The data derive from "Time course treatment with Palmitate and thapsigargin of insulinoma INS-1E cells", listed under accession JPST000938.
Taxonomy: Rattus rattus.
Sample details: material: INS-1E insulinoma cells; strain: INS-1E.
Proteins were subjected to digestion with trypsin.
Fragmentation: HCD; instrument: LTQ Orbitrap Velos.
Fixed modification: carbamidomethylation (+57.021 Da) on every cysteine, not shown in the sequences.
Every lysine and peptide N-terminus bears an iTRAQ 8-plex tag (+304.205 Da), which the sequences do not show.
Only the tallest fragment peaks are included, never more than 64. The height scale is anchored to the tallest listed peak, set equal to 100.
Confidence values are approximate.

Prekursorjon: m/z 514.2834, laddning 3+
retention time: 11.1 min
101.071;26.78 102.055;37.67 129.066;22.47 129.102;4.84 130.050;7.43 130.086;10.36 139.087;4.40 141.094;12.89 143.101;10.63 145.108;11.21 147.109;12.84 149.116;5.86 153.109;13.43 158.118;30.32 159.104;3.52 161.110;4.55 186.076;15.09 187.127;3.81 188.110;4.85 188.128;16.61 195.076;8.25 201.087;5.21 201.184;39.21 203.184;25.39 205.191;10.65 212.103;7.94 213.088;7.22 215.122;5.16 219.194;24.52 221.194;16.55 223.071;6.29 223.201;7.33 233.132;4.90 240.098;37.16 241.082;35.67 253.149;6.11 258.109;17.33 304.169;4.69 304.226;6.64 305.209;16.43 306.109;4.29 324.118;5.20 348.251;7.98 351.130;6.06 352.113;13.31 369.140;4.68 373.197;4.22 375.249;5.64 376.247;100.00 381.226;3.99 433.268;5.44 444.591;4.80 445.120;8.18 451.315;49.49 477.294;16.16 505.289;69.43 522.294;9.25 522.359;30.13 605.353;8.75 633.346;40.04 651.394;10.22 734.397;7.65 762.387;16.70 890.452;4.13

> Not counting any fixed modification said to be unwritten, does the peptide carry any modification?
No modification to report.

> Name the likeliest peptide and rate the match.
* AEQEQEAK (prob. 99%)

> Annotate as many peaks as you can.
mz,ion
101.071,Imm-Q
102.055,Imm-E
305.209,intact tag
348.251,a(1)
376.247,b(1)
381.226,y(4)-H2O++
451.315,y(1)
477.294,a(2)
505.289,b(2)
605.353,a(3)
633.346,b(3)
651.394,y(3)
734.397,a(4)
762.387,b(4)
890.452,b(5)

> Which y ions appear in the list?
y1 and y3.

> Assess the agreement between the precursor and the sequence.
Computed m/z 514.2857, giving -4.6 ppm error.